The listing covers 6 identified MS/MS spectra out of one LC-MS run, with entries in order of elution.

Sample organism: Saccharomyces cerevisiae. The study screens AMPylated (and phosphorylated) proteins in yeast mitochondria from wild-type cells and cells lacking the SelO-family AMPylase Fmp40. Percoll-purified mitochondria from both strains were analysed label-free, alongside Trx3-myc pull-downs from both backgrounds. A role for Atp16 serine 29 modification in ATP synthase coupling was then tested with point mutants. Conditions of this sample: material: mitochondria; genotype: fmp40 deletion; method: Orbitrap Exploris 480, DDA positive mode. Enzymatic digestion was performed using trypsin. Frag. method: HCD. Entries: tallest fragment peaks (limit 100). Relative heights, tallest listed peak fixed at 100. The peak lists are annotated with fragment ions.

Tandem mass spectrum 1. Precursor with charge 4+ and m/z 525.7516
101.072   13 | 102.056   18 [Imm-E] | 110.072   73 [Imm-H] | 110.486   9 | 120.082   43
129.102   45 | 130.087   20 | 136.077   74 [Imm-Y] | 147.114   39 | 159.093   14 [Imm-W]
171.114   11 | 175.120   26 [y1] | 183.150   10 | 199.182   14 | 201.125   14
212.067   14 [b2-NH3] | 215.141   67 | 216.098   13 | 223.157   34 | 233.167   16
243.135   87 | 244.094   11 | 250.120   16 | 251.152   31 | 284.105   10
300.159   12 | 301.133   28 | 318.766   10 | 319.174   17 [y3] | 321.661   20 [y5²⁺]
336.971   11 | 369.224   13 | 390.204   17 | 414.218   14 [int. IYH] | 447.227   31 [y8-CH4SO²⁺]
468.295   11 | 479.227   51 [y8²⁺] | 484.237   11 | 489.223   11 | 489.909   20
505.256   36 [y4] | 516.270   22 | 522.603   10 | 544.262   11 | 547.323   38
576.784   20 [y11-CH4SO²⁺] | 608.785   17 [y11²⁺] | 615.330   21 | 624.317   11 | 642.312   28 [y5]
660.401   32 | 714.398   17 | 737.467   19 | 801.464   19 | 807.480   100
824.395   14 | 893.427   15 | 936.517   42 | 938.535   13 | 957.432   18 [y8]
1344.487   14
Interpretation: NNEIYHISATPAM(ox)HWSGR
ID confidence: 90%
Alternative assignments: none in contention
Precursor mass error: +6.2 ppm | Matched intensity: 31% | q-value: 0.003 | Precursor neutral mass: 2098.977 Da

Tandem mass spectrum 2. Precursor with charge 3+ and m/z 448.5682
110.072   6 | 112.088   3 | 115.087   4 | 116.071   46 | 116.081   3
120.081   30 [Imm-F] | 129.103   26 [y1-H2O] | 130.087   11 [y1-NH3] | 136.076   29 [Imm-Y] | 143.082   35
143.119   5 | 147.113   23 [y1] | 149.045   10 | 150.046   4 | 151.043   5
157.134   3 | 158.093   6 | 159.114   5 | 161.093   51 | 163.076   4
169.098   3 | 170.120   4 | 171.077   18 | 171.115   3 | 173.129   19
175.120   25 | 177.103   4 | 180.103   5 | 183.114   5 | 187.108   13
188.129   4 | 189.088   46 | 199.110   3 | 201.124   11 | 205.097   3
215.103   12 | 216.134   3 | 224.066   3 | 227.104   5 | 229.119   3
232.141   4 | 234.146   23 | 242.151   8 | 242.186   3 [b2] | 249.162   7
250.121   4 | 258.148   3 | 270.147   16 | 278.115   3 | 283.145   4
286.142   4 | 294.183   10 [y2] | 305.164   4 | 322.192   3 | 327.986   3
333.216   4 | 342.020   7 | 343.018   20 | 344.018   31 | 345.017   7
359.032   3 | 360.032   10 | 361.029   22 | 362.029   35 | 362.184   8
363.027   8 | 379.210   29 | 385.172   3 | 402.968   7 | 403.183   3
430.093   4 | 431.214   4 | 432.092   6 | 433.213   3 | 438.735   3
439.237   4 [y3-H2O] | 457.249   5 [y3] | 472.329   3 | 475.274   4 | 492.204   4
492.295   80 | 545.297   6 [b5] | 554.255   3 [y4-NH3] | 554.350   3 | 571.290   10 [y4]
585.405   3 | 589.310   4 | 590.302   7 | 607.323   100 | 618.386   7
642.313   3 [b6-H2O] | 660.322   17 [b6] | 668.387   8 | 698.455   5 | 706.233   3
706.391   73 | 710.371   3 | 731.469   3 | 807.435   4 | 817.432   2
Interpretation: KLTSDDLNYFK
ID confidence: 90%
Alternative assignments: none in contention
Precursor mass error: +4.4 ppm | Matched intensity: 15% | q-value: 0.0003 | Precursor neutral mass: 1342.683 Da

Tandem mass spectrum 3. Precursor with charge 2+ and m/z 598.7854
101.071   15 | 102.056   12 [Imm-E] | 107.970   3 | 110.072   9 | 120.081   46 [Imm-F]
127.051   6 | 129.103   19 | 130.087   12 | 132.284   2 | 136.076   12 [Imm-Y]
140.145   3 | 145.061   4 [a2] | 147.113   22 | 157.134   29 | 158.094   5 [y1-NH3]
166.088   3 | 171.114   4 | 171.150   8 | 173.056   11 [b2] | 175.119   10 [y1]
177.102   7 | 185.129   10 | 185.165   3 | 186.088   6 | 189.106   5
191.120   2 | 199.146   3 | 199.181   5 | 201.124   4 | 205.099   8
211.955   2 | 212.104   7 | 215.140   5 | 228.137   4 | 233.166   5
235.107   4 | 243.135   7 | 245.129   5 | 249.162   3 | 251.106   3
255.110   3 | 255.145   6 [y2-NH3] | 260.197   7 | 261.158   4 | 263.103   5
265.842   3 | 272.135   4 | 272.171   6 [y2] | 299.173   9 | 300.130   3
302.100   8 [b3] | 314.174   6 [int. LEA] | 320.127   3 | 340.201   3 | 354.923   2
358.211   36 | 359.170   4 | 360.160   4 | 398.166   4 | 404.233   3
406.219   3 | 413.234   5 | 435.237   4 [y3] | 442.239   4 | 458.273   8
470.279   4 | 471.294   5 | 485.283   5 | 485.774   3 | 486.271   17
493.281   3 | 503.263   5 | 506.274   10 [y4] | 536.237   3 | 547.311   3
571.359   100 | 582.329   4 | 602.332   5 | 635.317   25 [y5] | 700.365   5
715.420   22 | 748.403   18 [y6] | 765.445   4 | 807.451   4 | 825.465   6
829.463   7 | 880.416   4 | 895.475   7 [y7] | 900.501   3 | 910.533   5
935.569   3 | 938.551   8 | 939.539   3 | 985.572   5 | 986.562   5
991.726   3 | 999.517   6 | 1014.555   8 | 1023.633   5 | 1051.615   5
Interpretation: GDEFLEAYPR
ID confidence: 99%
Alternative assignments: none in contention
Precursor mass error: +4.4 ppm | Matched intensity: 23% | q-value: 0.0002 | Precursor neutral mass: 1195.556 Da

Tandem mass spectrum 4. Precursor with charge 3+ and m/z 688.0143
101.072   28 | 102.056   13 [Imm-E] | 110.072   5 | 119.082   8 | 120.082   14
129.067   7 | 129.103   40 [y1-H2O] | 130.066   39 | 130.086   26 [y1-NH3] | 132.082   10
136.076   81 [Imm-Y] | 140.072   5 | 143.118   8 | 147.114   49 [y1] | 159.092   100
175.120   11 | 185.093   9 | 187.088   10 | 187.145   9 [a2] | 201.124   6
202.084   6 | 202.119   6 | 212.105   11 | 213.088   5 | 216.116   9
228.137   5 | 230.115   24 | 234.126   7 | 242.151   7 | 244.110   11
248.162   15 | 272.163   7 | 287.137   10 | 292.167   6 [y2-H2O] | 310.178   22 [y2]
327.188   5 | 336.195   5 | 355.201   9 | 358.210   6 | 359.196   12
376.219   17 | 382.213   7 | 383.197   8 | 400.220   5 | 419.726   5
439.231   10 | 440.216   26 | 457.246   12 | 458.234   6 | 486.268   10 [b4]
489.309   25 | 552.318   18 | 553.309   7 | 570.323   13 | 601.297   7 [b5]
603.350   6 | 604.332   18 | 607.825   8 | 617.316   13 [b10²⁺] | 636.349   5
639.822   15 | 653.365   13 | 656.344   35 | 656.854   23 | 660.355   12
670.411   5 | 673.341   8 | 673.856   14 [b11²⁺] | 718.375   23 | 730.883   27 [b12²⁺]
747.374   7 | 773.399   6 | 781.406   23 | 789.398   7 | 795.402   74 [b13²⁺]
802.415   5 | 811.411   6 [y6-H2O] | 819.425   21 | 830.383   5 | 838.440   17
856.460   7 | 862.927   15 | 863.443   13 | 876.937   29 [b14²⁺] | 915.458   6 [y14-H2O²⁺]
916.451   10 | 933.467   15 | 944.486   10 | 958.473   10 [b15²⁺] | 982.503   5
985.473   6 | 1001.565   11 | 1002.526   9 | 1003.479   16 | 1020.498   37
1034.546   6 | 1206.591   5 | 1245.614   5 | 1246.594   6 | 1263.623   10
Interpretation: TLRDDRYEALLNEYYK
ID confidence: 99%
Alternative assignments: none in contention
Precursor mass error: +2.1 ppm | Matched intensity: 30% | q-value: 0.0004 | Precursor neutral mass: 2061.021 Da

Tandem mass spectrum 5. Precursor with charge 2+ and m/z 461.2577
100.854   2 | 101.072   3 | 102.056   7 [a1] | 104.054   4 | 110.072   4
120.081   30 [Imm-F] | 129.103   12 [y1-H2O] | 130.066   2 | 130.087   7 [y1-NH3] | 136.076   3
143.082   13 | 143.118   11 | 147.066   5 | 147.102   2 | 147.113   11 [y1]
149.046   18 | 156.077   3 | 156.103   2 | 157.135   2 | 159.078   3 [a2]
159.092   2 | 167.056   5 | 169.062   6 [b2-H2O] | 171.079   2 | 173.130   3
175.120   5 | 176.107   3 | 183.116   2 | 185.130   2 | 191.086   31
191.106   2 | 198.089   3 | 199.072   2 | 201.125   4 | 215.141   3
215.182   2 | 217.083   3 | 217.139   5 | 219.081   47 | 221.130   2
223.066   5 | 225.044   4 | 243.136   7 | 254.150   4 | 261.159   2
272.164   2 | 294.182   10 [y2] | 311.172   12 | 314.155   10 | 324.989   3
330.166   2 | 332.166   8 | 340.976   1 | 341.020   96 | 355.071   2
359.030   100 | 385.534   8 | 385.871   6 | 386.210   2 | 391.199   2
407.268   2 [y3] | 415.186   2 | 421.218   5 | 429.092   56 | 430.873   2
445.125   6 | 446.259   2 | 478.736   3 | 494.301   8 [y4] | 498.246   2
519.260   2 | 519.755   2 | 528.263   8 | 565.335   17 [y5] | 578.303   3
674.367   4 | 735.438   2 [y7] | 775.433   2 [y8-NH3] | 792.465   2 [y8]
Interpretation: EGGIASLFK
ID confidence: 99%
Alternative assignments: none in contention
Precursor mass error: +4.5 ppm | Matched intensity: 17% | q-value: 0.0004 | Precursor neutral mass: 920.501 Da

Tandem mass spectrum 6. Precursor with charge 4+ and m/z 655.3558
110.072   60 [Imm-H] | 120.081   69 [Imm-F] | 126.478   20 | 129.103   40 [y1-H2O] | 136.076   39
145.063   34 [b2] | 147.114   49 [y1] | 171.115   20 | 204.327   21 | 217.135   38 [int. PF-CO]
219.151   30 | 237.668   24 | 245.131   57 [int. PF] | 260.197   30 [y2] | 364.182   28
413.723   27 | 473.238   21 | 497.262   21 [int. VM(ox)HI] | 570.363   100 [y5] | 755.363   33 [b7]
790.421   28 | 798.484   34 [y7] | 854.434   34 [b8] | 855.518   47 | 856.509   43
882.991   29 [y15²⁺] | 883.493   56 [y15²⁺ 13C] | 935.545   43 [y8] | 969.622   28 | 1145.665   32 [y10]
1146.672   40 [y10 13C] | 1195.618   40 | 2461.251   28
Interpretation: GSNVM(ox)HIVPFVEFPLHLDPNVLK
ID confidence: 90%
Alternative assignments: none in contention
Precursor mass error: +8.2 ppm | Matched intensity: 64% | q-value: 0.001 | Precursor neutral mass: 2617.394 Da